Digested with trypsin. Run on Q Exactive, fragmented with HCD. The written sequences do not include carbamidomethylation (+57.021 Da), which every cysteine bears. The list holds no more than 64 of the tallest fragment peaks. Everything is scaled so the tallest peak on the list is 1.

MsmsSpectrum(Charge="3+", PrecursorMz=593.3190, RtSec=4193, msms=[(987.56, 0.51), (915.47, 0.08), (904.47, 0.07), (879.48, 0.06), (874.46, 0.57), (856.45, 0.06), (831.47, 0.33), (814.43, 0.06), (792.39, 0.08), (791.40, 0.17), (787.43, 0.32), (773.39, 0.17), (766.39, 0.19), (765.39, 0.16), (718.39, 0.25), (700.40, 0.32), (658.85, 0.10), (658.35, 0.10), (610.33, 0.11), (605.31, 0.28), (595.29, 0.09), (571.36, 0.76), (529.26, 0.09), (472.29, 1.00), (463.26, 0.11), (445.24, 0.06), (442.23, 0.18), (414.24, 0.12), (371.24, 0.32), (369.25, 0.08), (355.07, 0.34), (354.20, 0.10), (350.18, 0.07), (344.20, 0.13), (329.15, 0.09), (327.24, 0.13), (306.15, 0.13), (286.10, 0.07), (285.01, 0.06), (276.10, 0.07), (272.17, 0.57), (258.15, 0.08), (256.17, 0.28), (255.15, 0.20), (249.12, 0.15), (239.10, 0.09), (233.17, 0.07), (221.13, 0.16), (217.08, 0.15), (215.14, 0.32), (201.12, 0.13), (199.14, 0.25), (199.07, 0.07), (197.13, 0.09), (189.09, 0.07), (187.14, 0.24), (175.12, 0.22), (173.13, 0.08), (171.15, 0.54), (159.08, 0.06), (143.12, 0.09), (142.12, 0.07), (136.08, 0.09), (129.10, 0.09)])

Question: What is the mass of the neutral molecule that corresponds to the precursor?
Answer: Neutral mass = 3 × (m/z − 1.00728) = 1776.935 Da.

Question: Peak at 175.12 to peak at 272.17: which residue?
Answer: A residue mass of 97.05, that of proline (P), matches the observed gap of 97.05.

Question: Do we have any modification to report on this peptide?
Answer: No, nothing to report.

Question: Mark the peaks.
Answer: y1 at 175.12; y2 at 272.17; y3 at 371.24; y4 at 472.29; y5 at 571.36; y6 at 700.40; y7 at 787.43; y8 at 874.46; y13++ at 658.35; b2 at 215.14; b4 at 463.26; b8 at 791.40; b9 at 904.47; y2-NH3 at 255.15; y8-H2O at 856.45; b2-H2O at 197.13; b3-H2O at 344.20; b4-H2O at 445.24; b8-H2O at 773.39; a2 at 187.14; internal IS-CO at 173.13; internal SE-CO at 189.09; internal SE-H2O at 199.07; internal IS at 201.12; internal SE at 217.08; internal TF-CO at 221.13; internal TF at 249.12; internal SGI at 258.15; internal PSSG at 329.15; internal PSSGI at 442.23; internal PSSGIS at 529.26

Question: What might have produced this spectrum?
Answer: ITFTPSSGISSEVTVPR (0.99)

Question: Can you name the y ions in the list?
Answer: y1, y2, y3, y4, y5, y6, y7, y8 and y13.

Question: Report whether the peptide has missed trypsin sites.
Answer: No missed cleavages.